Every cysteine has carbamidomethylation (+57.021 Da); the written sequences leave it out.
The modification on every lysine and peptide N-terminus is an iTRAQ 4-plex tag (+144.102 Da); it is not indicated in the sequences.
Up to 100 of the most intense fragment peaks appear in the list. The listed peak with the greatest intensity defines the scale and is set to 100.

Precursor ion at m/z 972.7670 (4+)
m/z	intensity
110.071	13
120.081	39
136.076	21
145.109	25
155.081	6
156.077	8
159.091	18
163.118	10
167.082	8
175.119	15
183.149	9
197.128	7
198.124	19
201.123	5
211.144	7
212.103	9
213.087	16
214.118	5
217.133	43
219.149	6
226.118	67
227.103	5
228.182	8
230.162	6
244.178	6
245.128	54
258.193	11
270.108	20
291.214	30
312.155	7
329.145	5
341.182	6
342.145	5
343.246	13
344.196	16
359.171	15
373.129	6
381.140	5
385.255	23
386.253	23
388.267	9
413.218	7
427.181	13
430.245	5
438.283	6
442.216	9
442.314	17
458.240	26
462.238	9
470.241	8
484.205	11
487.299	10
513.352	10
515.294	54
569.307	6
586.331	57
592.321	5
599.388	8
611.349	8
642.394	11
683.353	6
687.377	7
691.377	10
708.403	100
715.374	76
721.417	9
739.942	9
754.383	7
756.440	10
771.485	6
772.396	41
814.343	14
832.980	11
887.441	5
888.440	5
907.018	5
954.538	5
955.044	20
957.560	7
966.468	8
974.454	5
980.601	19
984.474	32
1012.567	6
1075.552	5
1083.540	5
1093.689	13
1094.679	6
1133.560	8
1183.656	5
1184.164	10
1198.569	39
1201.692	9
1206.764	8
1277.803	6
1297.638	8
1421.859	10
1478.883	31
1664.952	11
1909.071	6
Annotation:
| m/z | ion |
|---|---|
| 120.081 | imm. F |
| 145.109 | tag ion |
| 155.081 | int GP |
| 159.091 | imm. W |
| 175.119 | y1 |
| 183.149 | int PI-28 |
| 197.128 | int VP |
| 198.124 | int PQ-28 |
| 211.144 | int PI |
| 212.103 | int NP |
| 213.087 | int PD |
| 214.118 | int VN |
| 217.133 | int PF-28 |
| 226.118 | int PQ |
| 227.103 | int PE |
| 245.128 | int PF |
| 258.193 | b1 |
| 270.108 | int GPD |
| 312.155 | int PDV |
| 329.145 | int QEA |
| 344.196 | int PFV |
| 359.171 | int NPF |
| 385.255 | y3 |
| 386.253 | b2 |
| 427.181 | int PDVD |
| 458.240 | int PFVN |
| 470.241 | int PQPF |
| 487.299 | a3 |
| 515.294 | b3 |
| 569.307 | b4-17 |
| 586.331 | b4 |
| 611.349 | y5 |
| 683.353 | int PQPFVN |
| 687.377 | a5 |
| 691.377 | y6-17 |
| 708.403 | y6 |
| 715.374 | b5 |
| 739.942 | y13(2+) |
| 754.383 | b6-18 |
| 772.396 | b6 |
| 832.980 | y14(2+) |
| 955.044 | y16(2+) |
| 966.468 | b8-18 |
| 980.601 | y7 |
| 984.474 | b8 |
| 1083.540 | b9 |
| 1093.689 | y8 |
| 1183.656 | y20(2+) |
| 1184.164 | y20(2+) iso1 |
| 1198.569 | b10 |
| 1206.764 | y9 |
| 1277.803 | y10 |
| 1297.638 | b11 |
| 1421.859 | y12 |
| 1478.883 | y13 |
| 1664.952 | y14 |
| 1909.071 | y16 |
Candidate: LQEAEGPDVDVPQPFVNPFWGGSALLKPPEPIR, probability 0.99
PTMs: only the fixed ones | Formula: C175[13C]6H275N43[15N]2O50 | Monoisotopic mass: 3887.0501 Da | Bonds covered: 23 of 32 | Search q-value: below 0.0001 | Source protein: Coiled-coil domain-containing protein 63 (Ccdc63, Q8CDV6) | Location: 463-495 | Observed mass: 3887.039 Da | Residues whose order the peaks leave open: P7-D8, P12-Q13, P14-N17, P18-F19, G22-S23, P29-E30, P31-I32

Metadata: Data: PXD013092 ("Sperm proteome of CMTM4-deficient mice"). Sample: Mus musculus. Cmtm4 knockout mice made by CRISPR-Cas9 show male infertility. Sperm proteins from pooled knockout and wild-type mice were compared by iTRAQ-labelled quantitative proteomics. Sample conditions: material: sperm; itraq mix: Cmtm4 knockout and wild type. Digestion enzyme: trypsin. The instrument was Q Exactive.